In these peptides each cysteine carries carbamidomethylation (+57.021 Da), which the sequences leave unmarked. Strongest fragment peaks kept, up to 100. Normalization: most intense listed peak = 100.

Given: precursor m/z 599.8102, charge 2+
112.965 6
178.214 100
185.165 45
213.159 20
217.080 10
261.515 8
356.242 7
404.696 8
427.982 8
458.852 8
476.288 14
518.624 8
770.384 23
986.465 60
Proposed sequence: LVSEYMSK(+114.04)K
Estimated confidence: 0.80
Not ruled out: LVSEYMSKK(+114.04), probability 0.05
Protein's organism: Homo sapiens | Observed mass: 1197.606 Da
Fragment ions for the leading candidate: y7 at 986.465, a2 at 185.165, y5 at 770.384, b2 at 213.159, y3 at 476.288, int. SE at 217.080

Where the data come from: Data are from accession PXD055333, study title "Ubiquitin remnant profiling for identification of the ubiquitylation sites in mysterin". The sample is from Homo sapiens. Proteins were subjected to digestion with trypsin. MS2 spectra: HCD, acquired on Orbitrap Fusion Lumos.